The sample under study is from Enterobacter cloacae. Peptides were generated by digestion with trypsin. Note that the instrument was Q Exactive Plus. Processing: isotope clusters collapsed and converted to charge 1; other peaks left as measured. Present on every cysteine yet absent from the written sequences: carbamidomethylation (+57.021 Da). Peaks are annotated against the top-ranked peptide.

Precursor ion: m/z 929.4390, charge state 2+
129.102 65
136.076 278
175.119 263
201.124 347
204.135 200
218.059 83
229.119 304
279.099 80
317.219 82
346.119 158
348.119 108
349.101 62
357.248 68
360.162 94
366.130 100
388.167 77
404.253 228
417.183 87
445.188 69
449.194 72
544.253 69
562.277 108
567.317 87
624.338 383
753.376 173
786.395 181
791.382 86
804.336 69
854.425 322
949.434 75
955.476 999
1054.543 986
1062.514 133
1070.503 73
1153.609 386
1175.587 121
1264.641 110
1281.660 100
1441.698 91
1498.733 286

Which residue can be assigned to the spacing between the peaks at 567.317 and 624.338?
The match is glycine (G): gap 57.021, residue mass 57.021.

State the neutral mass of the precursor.
Applying (m/z − 1.00728) × 2 yields 1856.863 Da.

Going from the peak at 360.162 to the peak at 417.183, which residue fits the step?
A gap of 57.021 fits glycine (G), residue mass 57.021.

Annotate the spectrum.
y(2) = 204.135, y(3) = 317.219, y(4) = 404.253, y(5) = 567.317, y(6) = 624.338, y(7) = 753.376, y(8) = 854.425, y(9) = 955.476, y(10) = 1054.543, y(11) = 1153.609, y(12) = 1281.660, y(13) = 1441.698, y(14) = 1498.733, b(2) = 229.119, b(3) = 360.162, b(4) = 417.183, b(7) = 804.336, y(1)-H2O = 129.102, y(12)-NH3 = 1264.641, a(2) = 201.124, internal-GC = 218.059, internal-GCQ = 346.119, internal-MGC = 349.101, internal-CQV = 388.167, internal-GCQV = 445.188, imm. Y = 136.076

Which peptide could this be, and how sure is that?
DLMGCQVVTTEGYSLGK - near certain, 99%

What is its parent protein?
Ribosome maturation factor RimM (rimM, A0AB37VDS9), residues 107 to 123.